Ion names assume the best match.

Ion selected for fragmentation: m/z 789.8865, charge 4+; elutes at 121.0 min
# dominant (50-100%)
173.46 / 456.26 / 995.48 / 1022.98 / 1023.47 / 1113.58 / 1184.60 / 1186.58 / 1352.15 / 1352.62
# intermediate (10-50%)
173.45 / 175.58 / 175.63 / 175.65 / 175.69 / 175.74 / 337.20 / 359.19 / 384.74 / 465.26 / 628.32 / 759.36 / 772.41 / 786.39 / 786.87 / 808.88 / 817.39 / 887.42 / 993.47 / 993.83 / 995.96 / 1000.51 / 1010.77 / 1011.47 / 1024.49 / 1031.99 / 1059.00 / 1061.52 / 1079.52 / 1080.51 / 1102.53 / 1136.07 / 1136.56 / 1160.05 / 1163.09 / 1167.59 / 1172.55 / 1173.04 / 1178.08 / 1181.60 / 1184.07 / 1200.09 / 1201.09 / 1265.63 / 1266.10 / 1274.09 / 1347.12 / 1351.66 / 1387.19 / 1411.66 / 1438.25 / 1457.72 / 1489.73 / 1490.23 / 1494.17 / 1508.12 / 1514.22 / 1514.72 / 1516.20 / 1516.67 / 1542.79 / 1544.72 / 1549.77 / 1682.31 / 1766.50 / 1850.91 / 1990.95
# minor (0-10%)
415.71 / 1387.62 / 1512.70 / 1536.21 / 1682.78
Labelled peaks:
456.26  z4
1113.58  c9
1022.98  z19^2
1351.66  c24^2
1514.72  c27^2+i
337.20  c2
628.32  c4
887.42  c7
1136.56  z21^2+i
1000.51  c8
759.36  c5
465.26  c3
1514.22  c27^2
808.88  z15^2
1265.63  z24^2
1200.09  z23^2
1079.52  z20^2
1347.12  z25^2
359.19  y3
1136.07  z21^2
Leading candidate: YRQYMAGLLAPPYGVMETGSNNDRIPDK
Probability: 0.90
Also possible: -
Elemental formula: C138H214N38O43S2 | Theoretical neutral mass: 3155.5168 Da | Error: +0.0 ppm | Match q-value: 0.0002 | From protein: Rap guanine nucleotide exchange factor 4 (Rapgef4, Q9EQZ6) | Location: 150-177 | Organism: Mus musculus | Order taken from the database: Y1-R2, A6-G7, A10-Y13, G14-R24, I25-D27

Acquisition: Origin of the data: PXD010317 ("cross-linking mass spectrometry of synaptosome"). The sample was taken from Mus musculus. Conditions of this sample: run type: fraction series; strain: C57BL/6; material: hippocampus; extract: synaptosome fraction; treatment: DSSO cross-linking; fraction: SCX fraction 18. The protein sample was treated with trypsin for digestion. Recorded with ETD fragmentation (instrument: LTQ Orbitrap Elite).